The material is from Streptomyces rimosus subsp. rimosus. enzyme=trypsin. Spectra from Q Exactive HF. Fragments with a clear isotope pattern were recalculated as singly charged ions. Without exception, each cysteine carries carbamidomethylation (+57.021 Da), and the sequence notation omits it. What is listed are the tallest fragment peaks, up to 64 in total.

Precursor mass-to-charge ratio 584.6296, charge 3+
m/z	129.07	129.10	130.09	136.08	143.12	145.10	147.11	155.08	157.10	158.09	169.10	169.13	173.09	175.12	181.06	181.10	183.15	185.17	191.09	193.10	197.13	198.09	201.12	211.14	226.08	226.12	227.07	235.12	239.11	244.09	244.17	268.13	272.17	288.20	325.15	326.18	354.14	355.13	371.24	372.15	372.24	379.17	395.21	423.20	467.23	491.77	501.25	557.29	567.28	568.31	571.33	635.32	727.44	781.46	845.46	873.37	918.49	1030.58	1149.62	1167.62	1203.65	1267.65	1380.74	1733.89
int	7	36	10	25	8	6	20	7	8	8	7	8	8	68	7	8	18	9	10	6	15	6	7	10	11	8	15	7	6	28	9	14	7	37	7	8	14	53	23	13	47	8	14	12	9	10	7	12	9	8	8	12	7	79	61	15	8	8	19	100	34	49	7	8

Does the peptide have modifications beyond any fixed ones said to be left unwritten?
Yes, specifically oxidation on M11.

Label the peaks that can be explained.
- y1 +R, 175.12
- y2 +I, 288.20
- y5 +M(+15.99)AE, 635.32
- y7 +PI, 845.46
- y8++ +H, 491.77
- y11 +PST, 1267.65
- y12 +L, 1380.74
- b2 +QD, 244.09
- b3 +Q, 372.15
- y1-NH3, 158.09
- y7-CH4SO, 781.46
- y11-CH4SO, 1203.65
- b2-H2O, 226.08
- b2-NH3, 227.07
- b3-H2O, 354.14
- b3-NH3, 355.13

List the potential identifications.
- QDQLPSTHPIM(+15.99)AEIR (99%)

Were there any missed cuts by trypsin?
No site was missed.

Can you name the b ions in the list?
b2 and b3.

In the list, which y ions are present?
y1, y2, y5, y7, y8, y11 and y12.

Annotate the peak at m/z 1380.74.
Peak at m/z 1380.74, assigned y12: the last 12 residues (LPSTHPIMAEIR), charge 1+.